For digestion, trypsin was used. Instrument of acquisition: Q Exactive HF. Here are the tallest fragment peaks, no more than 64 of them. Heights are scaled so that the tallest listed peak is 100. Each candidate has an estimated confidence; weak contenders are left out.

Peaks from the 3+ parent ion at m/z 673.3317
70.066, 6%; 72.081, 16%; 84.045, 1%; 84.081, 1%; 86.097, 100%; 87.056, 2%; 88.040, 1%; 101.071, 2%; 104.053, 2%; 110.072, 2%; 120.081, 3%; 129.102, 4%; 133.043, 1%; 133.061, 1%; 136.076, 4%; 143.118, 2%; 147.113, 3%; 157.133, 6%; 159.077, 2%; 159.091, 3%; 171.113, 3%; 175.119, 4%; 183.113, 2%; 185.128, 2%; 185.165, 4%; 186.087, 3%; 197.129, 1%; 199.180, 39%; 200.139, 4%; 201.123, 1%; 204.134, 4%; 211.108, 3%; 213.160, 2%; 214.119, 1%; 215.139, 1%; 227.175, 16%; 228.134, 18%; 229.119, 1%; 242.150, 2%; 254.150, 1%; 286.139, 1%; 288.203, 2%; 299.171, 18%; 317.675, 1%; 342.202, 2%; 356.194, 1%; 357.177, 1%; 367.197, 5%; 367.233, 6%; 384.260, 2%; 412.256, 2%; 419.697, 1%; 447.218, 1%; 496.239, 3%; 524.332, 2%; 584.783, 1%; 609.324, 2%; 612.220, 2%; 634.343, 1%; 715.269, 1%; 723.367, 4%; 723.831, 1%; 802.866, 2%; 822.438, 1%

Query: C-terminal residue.
Residue: lysine (K).

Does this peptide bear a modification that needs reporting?
Yes, the peptide is modified: carbamidomethylation on C5.

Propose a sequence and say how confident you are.
LLDQC(cam)HAMGGLVNIEYGK, probability 99%

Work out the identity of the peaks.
{"72.081": "imm V", "84.045": "imm E-18", "84.081": "imm K-17", "86.097": "imm L/I", "87.056": "imm N", "88.040": "imm D", "101.071": "imm Q", "104.053": "imm M", "110.072": "imm H", "129.102": "y1-18", "133.043": "imm C(cam)", "136.076": "imm Y", "143.118": "int GL-28", "147.113": "y1", "171.113": "int GL", "185.165": "int LV-28", "199.180": "a2", "200.139": "int NI-28", "201.123": "int LD-28", "204.134": "y2", "213.160": "int LV", "214.119": "int VN", "227.175": "b2", "228.134": "int NI", "229.119": "int LD", "342.202": "b3", "357.177": "int LDQ", "367.197": "y3", "419.697": "b7^2", "496.239": "y4", "609.324": "y5", "723.367": "y6", "822.438": "y7"}

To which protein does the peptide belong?
Kynurenine 3-monooxygenase (CNAG_06785, J9VK90), residues 116 to 133.

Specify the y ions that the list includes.
y1, y2, y3, y4, y5, y6 and y7.